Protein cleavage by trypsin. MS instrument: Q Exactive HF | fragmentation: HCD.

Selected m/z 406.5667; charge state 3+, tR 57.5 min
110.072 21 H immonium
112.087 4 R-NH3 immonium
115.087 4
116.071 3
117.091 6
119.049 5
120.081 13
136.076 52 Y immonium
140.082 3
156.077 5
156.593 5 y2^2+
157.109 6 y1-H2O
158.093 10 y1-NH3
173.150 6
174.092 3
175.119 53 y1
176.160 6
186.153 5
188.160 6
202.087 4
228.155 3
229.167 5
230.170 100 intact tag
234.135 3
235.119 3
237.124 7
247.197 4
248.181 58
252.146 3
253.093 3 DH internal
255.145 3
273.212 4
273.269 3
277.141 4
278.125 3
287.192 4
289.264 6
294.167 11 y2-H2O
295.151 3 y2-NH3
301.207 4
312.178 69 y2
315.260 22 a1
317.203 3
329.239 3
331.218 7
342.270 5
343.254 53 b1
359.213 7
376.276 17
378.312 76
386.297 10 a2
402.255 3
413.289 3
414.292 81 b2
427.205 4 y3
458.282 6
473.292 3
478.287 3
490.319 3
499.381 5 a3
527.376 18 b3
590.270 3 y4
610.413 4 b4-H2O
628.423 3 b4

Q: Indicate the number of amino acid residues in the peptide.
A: 8 amino acid residues.

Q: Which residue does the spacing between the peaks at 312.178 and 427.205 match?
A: The spacing of 115.027 matches aspartate (D), whose residue mass is 115.027.

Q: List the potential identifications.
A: [TMT6plex]-IALTYDHR (confidence 99%)